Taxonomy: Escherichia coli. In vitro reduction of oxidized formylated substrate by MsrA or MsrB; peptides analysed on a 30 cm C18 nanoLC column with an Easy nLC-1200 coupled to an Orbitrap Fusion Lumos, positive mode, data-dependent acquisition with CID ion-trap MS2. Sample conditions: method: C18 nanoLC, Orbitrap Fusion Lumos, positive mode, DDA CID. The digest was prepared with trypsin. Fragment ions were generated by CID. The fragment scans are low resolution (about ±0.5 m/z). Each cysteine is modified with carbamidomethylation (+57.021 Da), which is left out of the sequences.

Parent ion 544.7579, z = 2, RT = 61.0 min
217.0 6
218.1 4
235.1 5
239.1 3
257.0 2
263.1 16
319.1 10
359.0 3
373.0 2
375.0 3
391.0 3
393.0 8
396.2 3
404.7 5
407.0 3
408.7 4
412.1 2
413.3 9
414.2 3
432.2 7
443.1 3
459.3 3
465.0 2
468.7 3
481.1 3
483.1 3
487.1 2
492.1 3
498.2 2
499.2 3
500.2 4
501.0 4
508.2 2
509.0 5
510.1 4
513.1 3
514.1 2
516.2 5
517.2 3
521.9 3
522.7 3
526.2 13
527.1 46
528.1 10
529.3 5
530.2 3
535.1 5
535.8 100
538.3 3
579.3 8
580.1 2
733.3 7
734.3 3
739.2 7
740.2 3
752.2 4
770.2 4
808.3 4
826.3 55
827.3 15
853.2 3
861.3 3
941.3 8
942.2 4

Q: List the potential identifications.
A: FDSCFLTAK
Confidence in the match: very strong

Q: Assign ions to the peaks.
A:
mz,ion
218.1,y2+
319.1,y3+
432.2,y4+
579.3,y5+
739.2,y6+
826.3,y7+
941.3,y8+
263.1,b2+
510.1,b4+
770.2,b6+
808.3,y7-H2O+
492.1,b4-H2O+
752.2,b6-H2O+
853.2,b7-H2O+
235.1,a2+
535.8,precursor-H2O++
580.1,y5+ iso1
740.2,y6+ iso1
827.3,y7+ iso1

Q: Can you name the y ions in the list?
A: y2, y3, y4, y5, y6, y7 and y8.